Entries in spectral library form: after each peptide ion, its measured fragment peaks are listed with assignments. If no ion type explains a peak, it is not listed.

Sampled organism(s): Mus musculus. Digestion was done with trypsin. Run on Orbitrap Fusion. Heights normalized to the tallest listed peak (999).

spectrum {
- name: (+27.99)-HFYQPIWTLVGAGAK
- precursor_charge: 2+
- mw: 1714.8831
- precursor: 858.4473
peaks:
[120.081,95] immonium F
[166.061,631] b1+
[275.172,114] y3+
[285.135,207] a2+
[295.119,96] b2-H2O+
[313.130,999] b2+
[403.229,249] y5+
[448.202,88] a3+
[476.197,338] b3+
[502.299,117] y6+
[576.259,90] a4+
[586.243,110] b4-H2O+
[604.254,317] b4+
[716.432,120] y8+
[902.505,160] y9+
[1112.647,571] y11+
}
ID confidence: fairly confident, 90%

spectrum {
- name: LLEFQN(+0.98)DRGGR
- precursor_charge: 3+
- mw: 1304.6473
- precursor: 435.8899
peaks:
[120.081,754] immonium F
[158.092,192] y1-NH3+
[175.119,609] y1+
[199.180,999] a2+
[215.139,300] int(LE-CO)
[223.135,764] y4++
[227.175,224] b2+
[243.134,212] int(LE)
[280.649,965] y5++
[289.161,249] y3+
[338.161,628] y6++
[445.266,205] y4+
[475.726,538] y8++
[531.239,398] y9-H2O++
[540.245,712] y9++
[596.789,547] y10++
[658.293,314] y6-NH3+
}
ID confidence: confident, 99%